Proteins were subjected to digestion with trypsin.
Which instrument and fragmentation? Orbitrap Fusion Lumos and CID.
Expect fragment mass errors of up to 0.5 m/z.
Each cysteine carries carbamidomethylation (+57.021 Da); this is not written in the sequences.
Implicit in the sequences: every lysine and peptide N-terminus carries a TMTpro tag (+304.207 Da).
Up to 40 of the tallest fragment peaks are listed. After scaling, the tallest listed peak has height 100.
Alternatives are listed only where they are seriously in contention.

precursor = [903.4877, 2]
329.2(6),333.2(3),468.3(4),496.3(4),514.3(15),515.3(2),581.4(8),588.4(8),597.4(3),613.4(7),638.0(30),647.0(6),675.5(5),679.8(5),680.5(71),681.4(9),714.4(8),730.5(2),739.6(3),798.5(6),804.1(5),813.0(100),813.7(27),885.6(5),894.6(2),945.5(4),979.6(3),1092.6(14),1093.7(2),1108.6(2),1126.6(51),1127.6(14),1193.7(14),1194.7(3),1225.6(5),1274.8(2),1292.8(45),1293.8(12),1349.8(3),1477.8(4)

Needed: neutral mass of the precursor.
A neutral mass of 1804.961 Da follows from (m/z − 1.00728) × 2.

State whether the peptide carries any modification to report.
Nope.

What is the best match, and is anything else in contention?
YLVPSDLTVGQFY
Confidence: 99%

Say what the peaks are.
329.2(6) y2,333.2(3) none,468.3(4) b1,496.3(4) y4-H2O,514.3(15) y4,515.3(2) y4 isotope,581.4(8) b2,588.4(8) none,597.4(3) none,613.4(7) y5,638.0(30) none,647.0(6) none,675.5(5) none,679.8(5) none,680.5(71) b3,681.4(9) b3 isotope,714.4(8) y6,730.5(2) none,739.6(3) none,798.5(6) none,804.1(5) none,813.0(100) none,813.7(27) none,885.6(5) none,894.6(2) none,945.5(4) none,979.6(3) b6,1092.6(14) b7,1093.7(2) b7 isotope,1108.6(2) y10-H2O,1126.6(51) y10,1127.6(14) y10 isotope,1193.7(14) b8,1194.7(3) b8 isotope,1225.6(5) y11,1274.8(2) b9-H2O,1292.8(45) b9,1293.8(12) b9 isotope,1349.8(3) b10,1477.8(4) b11

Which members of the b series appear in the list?
b1, b2, b3, b6, b7, b8, b9, b10 and b11.

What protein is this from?
Gamma-aminobutyric acid receptor-associated protein (Gabarap, P60517), residues 49 to 61 (shared; other genes: 2).

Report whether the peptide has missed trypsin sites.
None were missed.

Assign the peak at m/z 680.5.
m/z 680.5 is assigned as b3, that is, the first 3 residues (YLV), charge 1+.